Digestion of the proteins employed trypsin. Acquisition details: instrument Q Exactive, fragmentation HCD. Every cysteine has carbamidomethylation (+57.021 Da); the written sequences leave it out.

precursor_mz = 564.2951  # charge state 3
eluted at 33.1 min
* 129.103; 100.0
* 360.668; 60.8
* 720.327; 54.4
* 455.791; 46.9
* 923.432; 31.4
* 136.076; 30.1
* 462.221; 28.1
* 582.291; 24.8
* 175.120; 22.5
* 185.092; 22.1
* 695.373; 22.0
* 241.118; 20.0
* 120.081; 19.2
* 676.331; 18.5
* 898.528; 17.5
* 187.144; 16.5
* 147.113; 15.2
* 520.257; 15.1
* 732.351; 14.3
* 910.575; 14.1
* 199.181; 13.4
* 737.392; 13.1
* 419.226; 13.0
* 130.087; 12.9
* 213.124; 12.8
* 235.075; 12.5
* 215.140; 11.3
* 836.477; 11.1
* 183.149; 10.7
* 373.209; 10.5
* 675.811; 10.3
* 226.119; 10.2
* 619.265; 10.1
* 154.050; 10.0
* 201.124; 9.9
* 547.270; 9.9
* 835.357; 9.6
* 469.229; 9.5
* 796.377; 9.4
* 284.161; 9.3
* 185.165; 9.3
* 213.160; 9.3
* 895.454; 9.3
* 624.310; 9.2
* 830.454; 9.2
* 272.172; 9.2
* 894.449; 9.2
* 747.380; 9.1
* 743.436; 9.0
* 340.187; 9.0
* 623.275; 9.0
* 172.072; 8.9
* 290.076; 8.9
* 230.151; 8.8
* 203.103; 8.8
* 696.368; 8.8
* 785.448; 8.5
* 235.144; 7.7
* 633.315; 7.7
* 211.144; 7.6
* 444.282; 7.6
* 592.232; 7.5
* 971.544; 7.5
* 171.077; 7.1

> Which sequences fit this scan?
KVLISDSLDPCCRK
How sure: confident

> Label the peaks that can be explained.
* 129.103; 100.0 [y1-H2O]
* 360.668; 60.8 [y5^2]
* 720.327; 54.4 [y5]
* 455.791; 46.9 [?]
* 923.432; 31.4 [?]
* 136.076; 30.1 [?]
* 462.221; 28.1 [?]
* 582.291; 24.8 [?]
* 175.120; 22.5 [?]
* 185.092; 22.1 [?]
* 695.373; 22.0 [?]
* 241.118; 20.0 [?]
* 120.081; 19.2 [?]
* 676.331; 18.5 [?]
* 898.528; 17.5 [?]
* 187.144; 16.5 [?]
* 147.113; 15.2 [y1]
* 520.257; 15.1 [?]
* 732.351; 14.3 [y12^2]
* 910.575; 14.1 [?]
* 199.181; 13.4 [?]
* 737.392; 13.1 [?]
* 419.226; 13.0 [?]
* 130.087; 12.9 [y1-NH3]
* 213.124; 12.8 [?]
* 235.075; 12.5 [?]
* 215.140; 11.3 [?]
* 836.477; 11.1 [?]
* 183.149; 10.7 [?]
* 373.209; 10.5 [?]
* 675.811; 10.3 [y11^2]
* 226.119; 10.2 [?]
* 619.265; 10.1 [y10^2]
* 154.050; 10.0 [?]
* 201.124; 9.9 [?]
* 547.270; 9.9 [?]
* 835.357; 9.6 [y6]
* 469.229; 9.5 [?]
* 796.377; 9.4 [?]
* 284.161; 9.3 [?]
* 185.165; 9.3 [?]
* 213.160; 9.3 [?]
* 895.454; 9.3 [?]
* 624.310; 9.2 [?]
* 830.454; 9.2 [?]
* 272.172; 9.2 [?]
* 894.449; 9.2 [?]
* 747.380; 9.1 [?]
* 743.436; 9.0 [b7]
* 340.187; 9.0 [?]
* 623.275; 9.0 [y4]
* 172.072; 8.9 [?]
* 290.076; 8.9 [?]
* 230.151; 8.8 [?]
* 203.103; 8.8 [?]
* 696.368; 8.8 [?]
* 785.448; 8.5 [?]
* 235.144; 7.7 [?]
* 633.315; 7.7 [?]
* 211.144; 7.6 [b2-NH3]
* 444.282; 7.6 [?]
* 592.232; 7.5 [?]
* 971.544; 7.5 [b9]
* 171.077; 7.1 [?]

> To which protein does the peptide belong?
D-3-phosphoglycerate dehydrogenase (PHGDH, O43175, Homo sapiens), residues 8 to 21; it is shared, with other genes numbering 1.

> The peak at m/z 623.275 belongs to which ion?
For m/z 623.275, the assignment is y4: the last 4 residues (CCRK), charge 1+.